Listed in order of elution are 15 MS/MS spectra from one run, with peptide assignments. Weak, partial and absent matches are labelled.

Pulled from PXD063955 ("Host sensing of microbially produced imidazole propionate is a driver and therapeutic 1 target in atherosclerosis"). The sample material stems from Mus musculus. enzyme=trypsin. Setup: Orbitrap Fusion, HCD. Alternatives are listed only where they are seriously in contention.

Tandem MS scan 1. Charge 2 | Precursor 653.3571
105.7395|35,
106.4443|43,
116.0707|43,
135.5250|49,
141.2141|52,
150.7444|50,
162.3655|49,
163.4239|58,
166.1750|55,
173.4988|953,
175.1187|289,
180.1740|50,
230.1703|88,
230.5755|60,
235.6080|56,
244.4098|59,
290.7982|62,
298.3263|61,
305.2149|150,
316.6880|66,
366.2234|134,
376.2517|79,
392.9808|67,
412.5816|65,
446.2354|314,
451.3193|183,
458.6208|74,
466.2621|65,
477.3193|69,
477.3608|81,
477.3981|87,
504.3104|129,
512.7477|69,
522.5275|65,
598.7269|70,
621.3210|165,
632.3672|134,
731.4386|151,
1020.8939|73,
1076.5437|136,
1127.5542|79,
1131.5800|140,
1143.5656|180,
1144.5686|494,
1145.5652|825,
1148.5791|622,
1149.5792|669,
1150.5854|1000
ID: (tmtpro)-AQQVEAAER (0.85)
Peak annotations: 175.1187 (y1 +R) | 446.2354 (y4 +AAE) | 376.2517 (b1 +(tmtpro)-A) | 504.3104 (b2 +Q) | 632.3672 (b3 +Q) | 731.4386 (b4 +V) | 305.2149 (cleaved tag)

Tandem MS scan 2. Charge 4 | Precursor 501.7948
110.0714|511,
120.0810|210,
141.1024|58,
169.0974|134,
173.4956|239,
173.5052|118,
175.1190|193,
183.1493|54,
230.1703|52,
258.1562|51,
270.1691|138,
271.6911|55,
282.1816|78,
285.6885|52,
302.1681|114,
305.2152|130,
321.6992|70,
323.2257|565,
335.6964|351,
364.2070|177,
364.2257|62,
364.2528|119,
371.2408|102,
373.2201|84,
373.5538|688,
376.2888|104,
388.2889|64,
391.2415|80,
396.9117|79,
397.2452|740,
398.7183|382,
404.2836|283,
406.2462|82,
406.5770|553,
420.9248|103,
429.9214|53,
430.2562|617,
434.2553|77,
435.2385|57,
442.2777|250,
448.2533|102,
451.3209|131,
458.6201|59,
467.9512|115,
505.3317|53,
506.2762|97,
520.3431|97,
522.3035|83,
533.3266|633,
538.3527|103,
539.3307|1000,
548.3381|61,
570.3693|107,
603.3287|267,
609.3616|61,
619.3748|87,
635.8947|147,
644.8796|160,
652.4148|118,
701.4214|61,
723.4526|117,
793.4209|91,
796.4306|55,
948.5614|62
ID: none found

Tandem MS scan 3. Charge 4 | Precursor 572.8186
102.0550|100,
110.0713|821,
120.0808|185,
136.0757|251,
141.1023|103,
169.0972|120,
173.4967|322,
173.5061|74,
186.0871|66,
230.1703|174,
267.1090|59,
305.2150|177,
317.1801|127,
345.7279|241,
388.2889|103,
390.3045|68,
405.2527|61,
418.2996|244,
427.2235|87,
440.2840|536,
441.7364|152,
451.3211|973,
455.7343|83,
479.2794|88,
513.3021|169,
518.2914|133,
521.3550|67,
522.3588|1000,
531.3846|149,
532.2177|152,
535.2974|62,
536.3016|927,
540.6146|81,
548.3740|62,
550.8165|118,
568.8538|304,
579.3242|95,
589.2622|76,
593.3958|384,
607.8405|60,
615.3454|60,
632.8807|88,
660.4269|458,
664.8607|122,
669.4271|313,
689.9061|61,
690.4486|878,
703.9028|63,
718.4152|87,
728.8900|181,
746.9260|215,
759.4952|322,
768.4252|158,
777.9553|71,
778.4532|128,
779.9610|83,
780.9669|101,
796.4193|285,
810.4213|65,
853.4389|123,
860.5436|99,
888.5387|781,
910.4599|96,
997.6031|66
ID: unassigned
Seems to contain ions of: (tmtpro)-LLEVEHPAAK(tmtpro) [z=3] - 451.3211 (y1) | 522.3588 (y2) | 531.3846 (b2) | 593.3958 (y3) | 660.4269 (b3) | 690.4486 (y4) | 759.4952 (b4) | 888.5387 (b5)

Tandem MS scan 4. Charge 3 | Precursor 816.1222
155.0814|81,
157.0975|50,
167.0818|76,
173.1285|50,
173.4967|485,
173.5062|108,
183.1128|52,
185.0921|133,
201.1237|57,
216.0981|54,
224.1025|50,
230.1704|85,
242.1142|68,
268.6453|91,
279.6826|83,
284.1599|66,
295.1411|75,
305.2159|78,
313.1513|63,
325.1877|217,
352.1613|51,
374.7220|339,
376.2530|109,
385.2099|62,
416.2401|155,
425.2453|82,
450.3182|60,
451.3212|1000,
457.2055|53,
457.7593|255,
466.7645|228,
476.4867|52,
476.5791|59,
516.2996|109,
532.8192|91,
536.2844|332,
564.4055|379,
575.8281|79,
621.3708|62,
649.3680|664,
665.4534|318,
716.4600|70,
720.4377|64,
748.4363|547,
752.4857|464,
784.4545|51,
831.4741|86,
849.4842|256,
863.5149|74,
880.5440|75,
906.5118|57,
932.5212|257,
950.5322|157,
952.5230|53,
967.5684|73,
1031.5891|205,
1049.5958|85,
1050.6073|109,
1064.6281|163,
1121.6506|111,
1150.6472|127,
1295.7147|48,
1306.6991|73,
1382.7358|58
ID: no confident match
Seems to contain ions of: (tmtpro)-AC(cam)LVTTVTSSGPSQSTIK(tmtpro) [z=3] - 451.3212 (y1) | 536.2844 (b2) | 564.4055 (y2) | 649.3680 (b3) | 665.4534 (y3) | 748.4363 (b4) | 752.4857 (y4) | 849.4842 (b5) | 880.5440 (y5) | 950.5322 (b6) | 967.5684 (y6) | 1049.5958 (b7) | 1064.6281 (y7) | 1121.6506 (y8) | 1150.6472 (b8) | 1295.7147 (y10)

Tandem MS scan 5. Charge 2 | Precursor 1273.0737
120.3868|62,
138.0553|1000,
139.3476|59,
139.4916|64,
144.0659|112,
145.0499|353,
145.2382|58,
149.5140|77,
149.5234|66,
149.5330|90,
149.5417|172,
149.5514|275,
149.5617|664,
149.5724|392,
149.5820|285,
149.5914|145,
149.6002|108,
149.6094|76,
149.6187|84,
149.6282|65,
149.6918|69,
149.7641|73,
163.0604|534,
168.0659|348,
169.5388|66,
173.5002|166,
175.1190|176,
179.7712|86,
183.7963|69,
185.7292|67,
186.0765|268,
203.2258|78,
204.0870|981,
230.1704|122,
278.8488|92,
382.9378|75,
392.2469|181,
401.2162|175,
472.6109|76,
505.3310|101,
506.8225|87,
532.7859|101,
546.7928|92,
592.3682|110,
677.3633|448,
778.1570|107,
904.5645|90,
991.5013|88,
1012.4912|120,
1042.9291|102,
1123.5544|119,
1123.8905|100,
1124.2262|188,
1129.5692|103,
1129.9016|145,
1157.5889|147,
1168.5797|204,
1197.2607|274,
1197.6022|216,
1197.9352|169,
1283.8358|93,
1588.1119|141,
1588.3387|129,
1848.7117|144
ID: unknown

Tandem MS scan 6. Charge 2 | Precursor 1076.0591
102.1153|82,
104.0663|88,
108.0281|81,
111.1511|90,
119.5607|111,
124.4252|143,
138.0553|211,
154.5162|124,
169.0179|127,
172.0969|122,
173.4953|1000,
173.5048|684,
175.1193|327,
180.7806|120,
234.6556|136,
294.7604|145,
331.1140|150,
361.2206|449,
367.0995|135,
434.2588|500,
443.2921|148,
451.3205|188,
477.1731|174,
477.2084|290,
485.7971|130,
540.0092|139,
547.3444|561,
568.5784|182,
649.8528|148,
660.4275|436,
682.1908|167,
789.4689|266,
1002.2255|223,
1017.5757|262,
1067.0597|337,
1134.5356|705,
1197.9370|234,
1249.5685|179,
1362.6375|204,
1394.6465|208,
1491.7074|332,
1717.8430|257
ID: (tmtpro)-ELLELDSVETGGQDSVR (0.99)
Peak annotations: 175.1193 (y1 +R) | 361.2206 (y3 +SV) | 1134.5356 (y11) | 1249.5685 (y12 +D) | 1362.6375 (y13 +L) | 1491.7074 (y14 +E) | 1717.8430 (y16 +LL) | 434.2588 (b1 +(tmtpro)-E) | 547.3444 (b2 +L) | 660.4275 (b3 +L) | 789.4689 (b4 +E) | 1017.5757 (b6 +LD) | 1067.0597 (precursor-18(2+))

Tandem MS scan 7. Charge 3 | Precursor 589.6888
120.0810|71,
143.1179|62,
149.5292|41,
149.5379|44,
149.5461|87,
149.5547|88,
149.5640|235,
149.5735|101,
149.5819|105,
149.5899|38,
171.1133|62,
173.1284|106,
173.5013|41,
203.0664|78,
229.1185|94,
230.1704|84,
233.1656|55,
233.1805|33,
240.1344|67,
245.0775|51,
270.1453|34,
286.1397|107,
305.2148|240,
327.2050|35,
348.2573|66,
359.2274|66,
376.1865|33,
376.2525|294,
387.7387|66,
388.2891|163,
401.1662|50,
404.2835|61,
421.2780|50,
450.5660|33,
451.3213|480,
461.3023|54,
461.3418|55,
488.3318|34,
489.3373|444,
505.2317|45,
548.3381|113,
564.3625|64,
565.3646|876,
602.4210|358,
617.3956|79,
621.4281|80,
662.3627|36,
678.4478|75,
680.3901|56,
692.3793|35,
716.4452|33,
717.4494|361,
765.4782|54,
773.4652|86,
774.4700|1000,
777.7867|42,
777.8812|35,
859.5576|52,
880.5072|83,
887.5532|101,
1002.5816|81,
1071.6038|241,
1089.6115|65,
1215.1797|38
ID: none found

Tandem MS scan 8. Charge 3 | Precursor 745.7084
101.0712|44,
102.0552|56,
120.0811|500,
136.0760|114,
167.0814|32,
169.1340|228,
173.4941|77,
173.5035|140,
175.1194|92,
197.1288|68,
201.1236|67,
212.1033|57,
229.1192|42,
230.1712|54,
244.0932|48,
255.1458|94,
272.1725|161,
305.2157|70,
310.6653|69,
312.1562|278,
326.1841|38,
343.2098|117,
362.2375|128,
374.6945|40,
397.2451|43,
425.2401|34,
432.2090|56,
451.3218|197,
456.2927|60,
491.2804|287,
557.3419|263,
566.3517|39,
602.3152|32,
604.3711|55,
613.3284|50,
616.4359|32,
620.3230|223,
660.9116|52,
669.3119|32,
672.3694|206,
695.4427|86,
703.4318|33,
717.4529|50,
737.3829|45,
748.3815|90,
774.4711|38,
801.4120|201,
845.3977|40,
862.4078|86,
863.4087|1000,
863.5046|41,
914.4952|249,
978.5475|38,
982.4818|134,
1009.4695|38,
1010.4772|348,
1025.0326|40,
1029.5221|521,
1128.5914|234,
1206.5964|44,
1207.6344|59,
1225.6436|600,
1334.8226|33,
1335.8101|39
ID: (tmtpro)-GEEQDFPVDLEDTIAPR (0.99)
Peak annotations: 175.1194 (y1 +R) | 272.1725 (y2 +P) | 343.2098 (y3 +A) | 456.2927 (y4 +I) | 557.3419 (y5 +T) | 672.3694 (y6 +D) | 801.4120 (y7 +E) | 914.4952 (y8 +L) | 1029.5221 (y9 +D) | 1128.5914 (y10 +V) | 1225.6436 (y11 +P) | 613.3284 (y11(2+)) | 362.2375 (b1 +(tmtpro)-G) | 491.2804 (b2 +E) | 620.3230 (b3 +E) | 748.3815 (b4 +Q) | 863.4087 (b5 +D) | 1010.4772 (b6 +F) | 1206.5964 (b8 +PV) | 255.1458 (y2-17) | 326.1841 (y3-17) | 1207.6344 (y11-18) | 602.3152 (b3-18) | 845.3977 (b5-18) | 982.4818 (a6) | 169.1340 (internal PV-28) | 197.1288 (internal PV) | 201.1236 (internal DL-28) | 229.1192 (internal DL) | 244.0932 (internal QD) | 312.1562 (internal PVD) | 425.2401 (internal PVDL) | 669.3119 (internal PVDLED) | 101.0712 (Imm-Q) | 102.0552 (Imm-E) | 120.0811 (Imm-F) | 305.2157 (cleaved tag)

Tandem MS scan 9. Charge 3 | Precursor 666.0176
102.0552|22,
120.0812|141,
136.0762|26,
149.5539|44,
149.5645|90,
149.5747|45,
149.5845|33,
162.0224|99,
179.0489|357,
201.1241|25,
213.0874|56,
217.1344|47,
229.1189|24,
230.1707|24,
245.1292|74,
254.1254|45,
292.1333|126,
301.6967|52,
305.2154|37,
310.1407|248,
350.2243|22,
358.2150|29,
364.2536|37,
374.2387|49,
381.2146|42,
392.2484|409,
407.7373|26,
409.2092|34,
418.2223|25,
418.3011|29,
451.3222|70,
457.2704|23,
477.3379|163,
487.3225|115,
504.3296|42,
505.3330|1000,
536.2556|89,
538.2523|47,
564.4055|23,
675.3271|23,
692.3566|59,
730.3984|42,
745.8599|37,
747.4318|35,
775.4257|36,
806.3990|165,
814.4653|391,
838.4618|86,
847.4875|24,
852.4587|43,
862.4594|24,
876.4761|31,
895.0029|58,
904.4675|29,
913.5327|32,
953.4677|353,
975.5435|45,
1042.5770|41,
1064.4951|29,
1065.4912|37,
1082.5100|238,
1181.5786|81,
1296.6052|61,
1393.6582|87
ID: no peptide assigned

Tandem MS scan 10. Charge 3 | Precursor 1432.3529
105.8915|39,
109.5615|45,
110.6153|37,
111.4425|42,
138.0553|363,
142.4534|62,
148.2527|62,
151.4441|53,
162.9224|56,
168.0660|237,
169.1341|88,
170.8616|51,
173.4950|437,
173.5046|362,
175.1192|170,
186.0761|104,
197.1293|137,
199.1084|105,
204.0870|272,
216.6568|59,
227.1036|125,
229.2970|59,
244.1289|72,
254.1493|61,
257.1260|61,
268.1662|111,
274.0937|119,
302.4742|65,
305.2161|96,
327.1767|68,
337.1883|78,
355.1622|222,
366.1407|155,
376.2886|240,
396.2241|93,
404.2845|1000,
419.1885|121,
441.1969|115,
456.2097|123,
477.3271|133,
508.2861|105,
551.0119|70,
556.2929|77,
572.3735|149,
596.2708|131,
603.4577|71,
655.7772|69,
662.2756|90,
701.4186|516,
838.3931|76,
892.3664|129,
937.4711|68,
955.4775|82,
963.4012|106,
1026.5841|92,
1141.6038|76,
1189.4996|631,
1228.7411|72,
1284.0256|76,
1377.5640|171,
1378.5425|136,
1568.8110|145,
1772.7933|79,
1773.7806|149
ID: (tmtpro)-VPAEPLDDLEGQPEQTGTLEVPVAQGMPEATEQDEDR (0.90)
Peak annotations: 175.1192 (y1 +R) | 419.1885 (y3 +ED) | 662.2756 (y5 +QD) | 892.3664 (y7 +TE) | 963.4012 (y8 +A) | 1189.4996 (y10 +PE) | 1377.5640 (y12 +GM) | 1772.7933 (y16) | 404.2845 (b1 +(tmtpro)-V) | 572.3735 (b3 +PA) | 701.4186 (b4 +E) | 1026.5841 (b7 +PLD) | 1141.6038 (b8 +D) | 1568.8110 (b12) | 376.2886 (a1) | 169.1341 (internal VP-28) | 197.1293 (internal VP) | 199.1084 (internal EP-28) | 227.1036 (internal EP) | 257.1260 (internal AQG) | 268.1662 (internal PVA) | 355.1622 (internal QPE) | 396.2241 (internal PVAQ) | 441.1969 (internal PLDD) | 456.2097 (internal PEQT) | 305.2161 (cleaved tag)

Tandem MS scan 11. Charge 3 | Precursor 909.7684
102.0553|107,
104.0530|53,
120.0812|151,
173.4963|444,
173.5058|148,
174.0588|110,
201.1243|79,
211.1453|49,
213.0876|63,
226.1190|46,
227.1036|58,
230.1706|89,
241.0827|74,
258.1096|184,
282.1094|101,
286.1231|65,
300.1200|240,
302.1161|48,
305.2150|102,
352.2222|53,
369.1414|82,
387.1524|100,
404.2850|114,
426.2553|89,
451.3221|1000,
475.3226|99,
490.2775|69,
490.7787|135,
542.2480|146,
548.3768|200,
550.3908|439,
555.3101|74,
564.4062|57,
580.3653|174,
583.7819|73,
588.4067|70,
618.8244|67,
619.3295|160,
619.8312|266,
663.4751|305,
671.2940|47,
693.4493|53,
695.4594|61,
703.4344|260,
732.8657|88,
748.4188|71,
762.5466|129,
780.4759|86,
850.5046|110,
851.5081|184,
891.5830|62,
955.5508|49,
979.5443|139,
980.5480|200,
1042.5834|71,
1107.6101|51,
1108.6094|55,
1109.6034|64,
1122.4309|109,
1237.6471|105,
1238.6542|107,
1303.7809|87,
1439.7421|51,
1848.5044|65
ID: (ac)-MEPSDSASTAM(ox)EEPDSLEVLVK(tmtpro) (0.70); else (ac)-M(ox)EPSDSASTAMEEPDSLEVLVK(tmtpro) (0.15)
The peaks do not settle the modification site.
Peak annotations for the leading candidate: 451.3221 (y1 +K(tmtpro)) | 550.3908 (y2 +V) | 663.4751 (y3 +L) | 762.5466 (y4 +V) | 891.5830 (y5 +E) | 1303.7809 (y9) | 174.0588 (b1 +(ac)-M) | 282.1094 (internal PSD-18) | 300.1200 (internal PSD) | 387.1524 (internal PSDS) | 542.2480 (internal PDSLE) | 102.0553 (Imm-E) | 104.0530 (Imm-M) | 305.2150 (cleaved tag)

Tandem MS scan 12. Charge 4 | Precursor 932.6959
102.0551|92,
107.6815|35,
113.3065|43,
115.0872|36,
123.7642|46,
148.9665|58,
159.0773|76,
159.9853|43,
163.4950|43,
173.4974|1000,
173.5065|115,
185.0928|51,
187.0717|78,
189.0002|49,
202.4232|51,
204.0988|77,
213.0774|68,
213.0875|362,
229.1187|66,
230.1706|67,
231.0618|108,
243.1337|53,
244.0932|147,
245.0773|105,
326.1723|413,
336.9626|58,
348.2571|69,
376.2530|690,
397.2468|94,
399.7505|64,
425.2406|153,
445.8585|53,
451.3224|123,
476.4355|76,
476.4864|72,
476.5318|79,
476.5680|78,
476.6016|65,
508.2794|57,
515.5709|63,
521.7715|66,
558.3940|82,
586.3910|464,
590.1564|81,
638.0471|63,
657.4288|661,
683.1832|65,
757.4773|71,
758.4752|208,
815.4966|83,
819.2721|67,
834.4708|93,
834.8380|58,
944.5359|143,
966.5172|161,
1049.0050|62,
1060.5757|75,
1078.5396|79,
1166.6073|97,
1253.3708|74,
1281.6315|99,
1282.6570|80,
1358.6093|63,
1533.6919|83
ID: (tmtpro)-APLATGEDDDDEVPDLVENFDEASK(tmtpro)NEAN (0.90)
Peak annotations: 204.0988 (y2 +AN) | 966.5172 (y6) | 1166.6073 (y8 +EA) | 1281.6315 (y9 +D) | 376.2530 (b1 +(tmtpro)-A) | 586.3910 (b3 +PL) | 657.4288 (b4 +A) | 758.4752 (b5 +T) | 815.4966 (b6 +G) | 944.5359 (b7 +E) | 1533.6919 (b12) | 187.0717 (y2-17) | 348.2571 (a1) | 558.3940 (a3) | 326.1723 (internal EVP) | 425.2406 (internal VPDL) | 102.0551 (Imm-E)

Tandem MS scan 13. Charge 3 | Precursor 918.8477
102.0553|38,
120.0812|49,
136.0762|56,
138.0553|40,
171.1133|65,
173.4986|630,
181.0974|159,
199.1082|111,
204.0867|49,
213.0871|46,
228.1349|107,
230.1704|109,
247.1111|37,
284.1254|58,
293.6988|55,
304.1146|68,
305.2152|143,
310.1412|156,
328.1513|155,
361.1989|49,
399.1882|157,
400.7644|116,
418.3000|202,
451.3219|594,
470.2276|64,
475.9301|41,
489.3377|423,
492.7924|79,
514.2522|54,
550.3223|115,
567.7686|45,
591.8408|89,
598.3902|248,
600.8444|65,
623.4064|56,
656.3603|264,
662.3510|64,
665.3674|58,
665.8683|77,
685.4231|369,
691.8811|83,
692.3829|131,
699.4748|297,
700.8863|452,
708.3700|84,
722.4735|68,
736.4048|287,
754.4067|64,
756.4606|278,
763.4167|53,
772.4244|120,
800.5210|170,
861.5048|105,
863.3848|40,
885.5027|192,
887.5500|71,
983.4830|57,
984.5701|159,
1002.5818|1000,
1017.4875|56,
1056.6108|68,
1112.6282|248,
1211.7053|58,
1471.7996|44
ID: no confident match
Seems to contain ions of: (tmtpro)-LAPITSDPTEAAAVGAVEASFK(tmtpro) [z=3] - 451.3219 (y1) | 489.3377 (b2) | 598.3902 (y2) | 685.4231 (y3) | 699.4748 (b4) | 756.4606 (y4) | 800.5210 (b5) | 885.5027 (y5) | 887.5500 (b6) | 984.5701 (y6) | 1002.5818 (b7) | 1112.6282 (y8) | 1471.7996 (b12)

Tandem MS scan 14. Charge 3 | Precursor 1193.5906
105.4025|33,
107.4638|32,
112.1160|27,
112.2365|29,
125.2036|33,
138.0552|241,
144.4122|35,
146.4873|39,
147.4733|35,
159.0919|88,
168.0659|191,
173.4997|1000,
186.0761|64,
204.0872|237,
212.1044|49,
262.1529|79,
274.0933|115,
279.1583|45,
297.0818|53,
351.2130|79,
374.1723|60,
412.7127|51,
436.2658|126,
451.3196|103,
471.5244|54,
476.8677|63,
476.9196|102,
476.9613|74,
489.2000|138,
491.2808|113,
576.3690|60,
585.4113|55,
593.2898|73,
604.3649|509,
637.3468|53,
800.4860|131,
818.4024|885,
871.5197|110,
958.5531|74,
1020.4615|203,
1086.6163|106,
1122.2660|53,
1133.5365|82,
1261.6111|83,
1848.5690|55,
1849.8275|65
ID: (tmtpro)-DALPVASQWGSSLNPFEDVQISDPGATTESR (0.90)
Peak annotations: 262.1529 (y2 +SR) | 593.2898 (y5 +TTE) | 818.4024 (y8 +PGA) | 1020.4615 (y10 +SD) | 1133.5365 (y11 +I) | 1261.6111 (y12 +Q) | 491.2808 (b2 +(tmtpro)-DA) | 604.3649 (b3 +L) | 800.4860 (b5 +PV) | 871.5197 (b6 +A) | 958.5531 (b7 +S) | 1086.6163 (b8 +Q) | 374.1723 (y3-17) | 576.3690 (a3) | 212.1044 (internal NP) | 489.2000 (internal PFED) | 159.0919 (Imm-W)

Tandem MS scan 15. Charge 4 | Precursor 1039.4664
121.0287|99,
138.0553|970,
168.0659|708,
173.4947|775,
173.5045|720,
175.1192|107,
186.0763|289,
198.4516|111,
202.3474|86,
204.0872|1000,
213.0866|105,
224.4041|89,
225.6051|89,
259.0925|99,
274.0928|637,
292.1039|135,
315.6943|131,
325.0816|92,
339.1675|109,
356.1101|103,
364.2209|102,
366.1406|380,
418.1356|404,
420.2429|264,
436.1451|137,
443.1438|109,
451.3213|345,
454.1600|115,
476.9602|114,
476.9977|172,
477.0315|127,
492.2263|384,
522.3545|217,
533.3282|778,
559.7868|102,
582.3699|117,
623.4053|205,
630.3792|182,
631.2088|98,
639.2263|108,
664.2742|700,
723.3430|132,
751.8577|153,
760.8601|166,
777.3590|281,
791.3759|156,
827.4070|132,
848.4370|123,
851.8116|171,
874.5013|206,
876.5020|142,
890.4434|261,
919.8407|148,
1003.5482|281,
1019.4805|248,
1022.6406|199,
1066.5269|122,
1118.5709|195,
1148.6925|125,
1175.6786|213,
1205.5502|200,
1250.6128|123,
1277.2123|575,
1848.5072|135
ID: (tmtpro)-DLPPFEDESEGLLGTEGPMEEEEDGEELIGDGMER (0.90)
Peak annotations: 175.1192 (y1 +R) | 492.2263 (y4 +GME) | 664.2742 (y6 +GD) | 777.3590 (y7 +I) | 890.4434 (y8 +L) | 1019.4805 (y9 +E) | 1205.5502 (y11 +GE) | 420.2429 (b1 +(tmtpro)-D) | 533.3282 (b2 +L) | 630.3792 (b3 +P) | 874.5013 (b5 +PF) | 1003.5482 (b6 +E) | 1118.5709 (b7 +D)